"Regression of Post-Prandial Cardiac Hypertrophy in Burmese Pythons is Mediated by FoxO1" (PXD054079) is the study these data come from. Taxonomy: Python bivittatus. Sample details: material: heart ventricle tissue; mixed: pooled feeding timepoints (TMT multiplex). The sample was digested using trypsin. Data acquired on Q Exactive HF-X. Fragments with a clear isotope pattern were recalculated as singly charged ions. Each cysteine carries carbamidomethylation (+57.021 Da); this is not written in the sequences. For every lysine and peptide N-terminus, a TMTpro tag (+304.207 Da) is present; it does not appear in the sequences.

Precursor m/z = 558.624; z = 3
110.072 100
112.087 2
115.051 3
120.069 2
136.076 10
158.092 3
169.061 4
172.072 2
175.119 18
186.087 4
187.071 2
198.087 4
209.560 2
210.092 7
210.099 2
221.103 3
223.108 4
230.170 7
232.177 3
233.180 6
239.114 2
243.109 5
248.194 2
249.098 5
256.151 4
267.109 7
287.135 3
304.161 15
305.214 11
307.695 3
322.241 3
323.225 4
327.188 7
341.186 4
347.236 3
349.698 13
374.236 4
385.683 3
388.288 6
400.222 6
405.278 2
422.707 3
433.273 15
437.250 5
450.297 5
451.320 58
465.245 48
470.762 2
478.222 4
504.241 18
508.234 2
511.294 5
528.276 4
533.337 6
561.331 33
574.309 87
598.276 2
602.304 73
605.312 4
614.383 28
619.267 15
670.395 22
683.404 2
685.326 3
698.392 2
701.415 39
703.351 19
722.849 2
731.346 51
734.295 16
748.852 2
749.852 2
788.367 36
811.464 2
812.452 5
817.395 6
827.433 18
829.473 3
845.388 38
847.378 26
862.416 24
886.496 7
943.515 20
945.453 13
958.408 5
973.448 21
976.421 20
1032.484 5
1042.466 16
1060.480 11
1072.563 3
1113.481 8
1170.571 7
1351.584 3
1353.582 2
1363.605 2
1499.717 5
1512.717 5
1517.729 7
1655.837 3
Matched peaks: 110.07 imm H, 115.05 internal-GG, 136.08 imm Y, 158.09 internal-GQ-CO, 169.06 internal-EG-H2O, 186.09 internal-GQ, 187.07 internal-EG, 239.11 internal-HE-CO, 243.11 internal-GGQ, 249.10 internal-HE-H2O, 267.11 internal-HE, 305.21 intact tag, 307.70 y2++, 385.68 b4-H2O++, 437.25 a1, 451.32 y1, 465.25 b1, 478.22 b6-H2O++, 528.28 y7-NH3++, 574.31 a2, 602.30 b2, 605.31 y8++, 614.38 y2, 683.40 y3-H2O, 701.42 y3, 703.35 a3, 731.35 b3, 788.37 b4, 811.46 y4-H2O, 812.45 y4-NH3, 817.40 a5, 829.47 y4, 845.39 b5, 886.50 y5, 943.52 y6, 945.45 a6, 973.45 b6, 1032.48 a7, 1042.47 b7-H2O, 1060.48 b7, 1072.56 y7
Proposed peptide: CHEGGQSYK (confident)
Formula: C59[13C]14H114N16[15N]4O22S | Explained intensity: 64% | Bond coverage: 8 of 8 | Protein's organism: Python bivittatus | Precursor neutral mass: 1672.850 Da